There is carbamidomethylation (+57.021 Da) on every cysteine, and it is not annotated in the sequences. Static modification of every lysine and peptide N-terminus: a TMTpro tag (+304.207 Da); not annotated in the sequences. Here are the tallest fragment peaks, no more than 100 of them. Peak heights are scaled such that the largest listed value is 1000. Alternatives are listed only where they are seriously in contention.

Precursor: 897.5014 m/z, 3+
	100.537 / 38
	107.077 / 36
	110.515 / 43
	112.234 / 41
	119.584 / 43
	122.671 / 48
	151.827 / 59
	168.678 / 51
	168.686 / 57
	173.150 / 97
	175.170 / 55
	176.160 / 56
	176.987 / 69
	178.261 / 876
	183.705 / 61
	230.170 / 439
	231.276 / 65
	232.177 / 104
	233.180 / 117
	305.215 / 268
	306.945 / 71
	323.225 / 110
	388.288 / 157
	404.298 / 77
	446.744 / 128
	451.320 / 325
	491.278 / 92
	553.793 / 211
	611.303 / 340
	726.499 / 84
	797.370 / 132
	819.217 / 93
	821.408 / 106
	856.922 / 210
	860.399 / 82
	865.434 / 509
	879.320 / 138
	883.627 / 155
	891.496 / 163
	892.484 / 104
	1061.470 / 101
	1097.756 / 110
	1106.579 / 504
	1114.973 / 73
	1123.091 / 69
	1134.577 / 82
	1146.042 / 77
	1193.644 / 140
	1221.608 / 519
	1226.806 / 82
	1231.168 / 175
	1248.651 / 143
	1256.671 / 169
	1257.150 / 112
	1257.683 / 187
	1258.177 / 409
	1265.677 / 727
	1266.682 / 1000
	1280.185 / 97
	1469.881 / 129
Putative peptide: GETSGRVDDNEETIKK (0.99)
Mods: only the fixed ones | Precursor mass error: +4.4 ppm | Intensity explained: 30% | Source protein: Adenylate kinase isoenzyme 1 (Ak1, Q9R0Y5) | Position in protein: 133-148 | Neutral mass: 2689.482 Da
Peak labels: whole tag 305.22; b6++ 446.74; y1 451.32; b2 491.28; b8++ 553.79; b9++ 611.30; b12++ 797.37; y2 883.63; parent-H2O+++ 891.50; b6 892.48; y4 1097.76; b8 1106.58; b9 1221.61; y5 1226.81; y7 1469.88

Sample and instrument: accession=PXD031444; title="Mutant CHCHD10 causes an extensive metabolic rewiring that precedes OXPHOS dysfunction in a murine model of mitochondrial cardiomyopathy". Sample species: Mus musculus. Protein cleavage by trypsin. Spectra were acquired by HCD fragmentation; the instrument was Orbitrap Fusion Lumos.